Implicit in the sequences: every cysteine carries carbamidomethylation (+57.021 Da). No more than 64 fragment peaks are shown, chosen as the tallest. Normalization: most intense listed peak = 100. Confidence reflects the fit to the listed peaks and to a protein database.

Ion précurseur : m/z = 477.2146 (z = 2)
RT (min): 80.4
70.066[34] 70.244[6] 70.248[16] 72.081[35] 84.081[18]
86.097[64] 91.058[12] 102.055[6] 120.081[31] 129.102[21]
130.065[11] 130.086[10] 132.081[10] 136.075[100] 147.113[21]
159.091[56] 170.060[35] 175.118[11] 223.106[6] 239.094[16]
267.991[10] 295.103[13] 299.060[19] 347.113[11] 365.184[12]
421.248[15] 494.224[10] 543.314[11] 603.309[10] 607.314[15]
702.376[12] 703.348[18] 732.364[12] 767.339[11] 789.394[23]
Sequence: WCIEAM(ox)K [almost certain]
Mods: oxidation on M6
Theoretical neutral mass: 952.4147 Da
Share of listed intensity explained: 37%
Bonds covered: 5 of 6
Measured neutral mass: 952.415 Da
Marked peaks:
70.066[34](unassigned) 70.244[6](unassigned) 70.248[16](unassigned) 72.081[35](unassigned) 84.081[18](immonium K-NH3)
86.097[64](immonium L/I) 91.058[12](unassigned) 102.055[6](immonium E) 120.081[31](unassigned) 129.102[21](y1-H2O)
130.065[11](unassigned) 130.086[10](y1-NH3) 132.081[10](unassigned) 136.075[100](unassigned) 147.113[21](y1)
159.091[56](immonium W) 170.060[35](unassigned) 175.118[11](unassigned) 223.106[6](unassigned) 239.094[16](unassigned)
267.991[10](unassigned) 295.103[13](unassigned) 299.060[19](unassigned) 347.113[11](b2) 365.184[12](y3)
421.248[15](unassigned) 494.224[10](y4) 543.314[11](y5-CH4SO) 603.309[10](unassigned) 607.314[15](y5)
702.376[12](unassigned) 703.348[18](unassigned) 732.364[12](unassigned) 767.339[11](y6) 789.394[23](unassigned)

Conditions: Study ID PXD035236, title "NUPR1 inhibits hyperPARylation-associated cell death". Origin (species): Homo sapiens. Sample details: strain: MiaPaCa-2; material: cell lysate immunoprecipitate; treatment: glucose starvation; time: 24 h; extract: anti-GFP immunoprecipitation (GFP-Trap). Proteins were proteolysed with trypsin. The mass spectrometer used was Q Exactive Plus, with HCD as the fragmentation method.